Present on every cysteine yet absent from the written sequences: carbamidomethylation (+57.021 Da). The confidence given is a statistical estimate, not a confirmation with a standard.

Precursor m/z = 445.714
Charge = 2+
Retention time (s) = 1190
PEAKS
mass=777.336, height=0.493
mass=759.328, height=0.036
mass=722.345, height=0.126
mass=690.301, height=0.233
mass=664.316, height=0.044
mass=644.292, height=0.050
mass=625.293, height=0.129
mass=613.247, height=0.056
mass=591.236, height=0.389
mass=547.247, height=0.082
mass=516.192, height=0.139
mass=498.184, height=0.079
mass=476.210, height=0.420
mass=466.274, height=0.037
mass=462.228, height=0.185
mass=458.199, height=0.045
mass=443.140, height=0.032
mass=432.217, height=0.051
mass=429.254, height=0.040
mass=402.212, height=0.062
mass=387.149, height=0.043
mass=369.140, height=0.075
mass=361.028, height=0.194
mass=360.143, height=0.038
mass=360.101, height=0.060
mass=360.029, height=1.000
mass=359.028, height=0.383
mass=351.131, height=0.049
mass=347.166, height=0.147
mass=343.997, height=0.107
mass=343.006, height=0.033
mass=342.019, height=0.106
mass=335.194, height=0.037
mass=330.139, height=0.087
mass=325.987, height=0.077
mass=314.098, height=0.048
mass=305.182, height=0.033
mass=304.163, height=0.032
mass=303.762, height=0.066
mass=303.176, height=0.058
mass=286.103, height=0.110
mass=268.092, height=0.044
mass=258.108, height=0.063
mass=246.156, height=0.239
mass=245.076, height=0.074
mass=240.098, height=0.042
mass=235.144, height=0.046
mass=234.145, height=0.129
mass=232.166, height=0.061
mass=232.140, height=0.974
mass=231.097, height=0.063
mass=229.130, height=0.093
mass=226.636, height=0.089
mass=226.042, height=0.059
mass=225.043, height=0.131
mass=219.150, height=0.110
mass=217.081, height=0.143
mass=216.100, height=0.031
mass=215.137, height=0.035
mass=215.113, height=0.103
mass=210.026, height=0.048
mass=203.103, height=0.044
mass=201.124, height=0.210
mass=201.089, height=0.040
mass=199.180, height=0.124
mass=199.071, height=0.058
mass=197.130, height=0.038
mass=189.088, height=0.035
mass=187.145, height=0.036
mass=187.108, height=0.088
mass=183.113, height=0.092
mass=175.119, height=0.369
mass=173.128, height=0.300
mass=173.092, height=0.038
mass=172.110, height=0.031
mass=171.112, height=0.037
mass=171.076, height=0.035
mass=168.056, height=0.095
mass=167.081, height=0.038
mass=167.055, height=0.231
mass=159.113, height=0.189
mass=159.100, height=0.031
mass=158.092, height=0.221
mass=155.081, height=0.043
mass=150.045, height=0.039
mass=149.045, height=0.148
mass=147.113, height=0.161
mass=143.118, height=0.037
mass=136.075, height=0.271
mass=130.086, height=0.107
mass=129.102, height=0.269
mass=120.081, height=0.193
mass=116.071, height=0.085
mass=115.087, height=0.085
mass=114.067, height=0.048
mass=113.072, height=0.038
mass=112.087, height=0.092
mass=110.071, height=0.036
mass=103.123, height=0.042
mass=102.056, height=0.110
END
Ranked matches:
* ISVDEDGR	0.99
Mods: none
Calculated monoisotopic mass: 889.4141 Da
Cleavages seen: 7 of 7
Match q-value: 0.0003
Source protein: Protein Obscurin (Obsc, A8DYP0)
Species: Drosophila melanogaster
Precursor neutral mass: 889.413 Da
Order taken from the database: none
Peak labels: 102.056: Imm-E; 112.087: Imm-R-17; 158.092: y1-17; 173.128: a2; 175.119: y1; 183.113: b2-18; 201.124: b2; 215.113: y2-17; 232.140: y2; 330.139: y3-17; 347.166: y3; 360.101: DED internal; 458.199: y4-18; 476.210: y4; 591.236: y5; 690.301: y6; 759.328: y7-18; 777.336: y7

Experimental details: Sampled organism(s): Drosophila melanogaster. Sample conditions: extract: affinity pull-down. enzyme=trypsin. Precursors were fragmented using HCD; instrument: Q Exactive.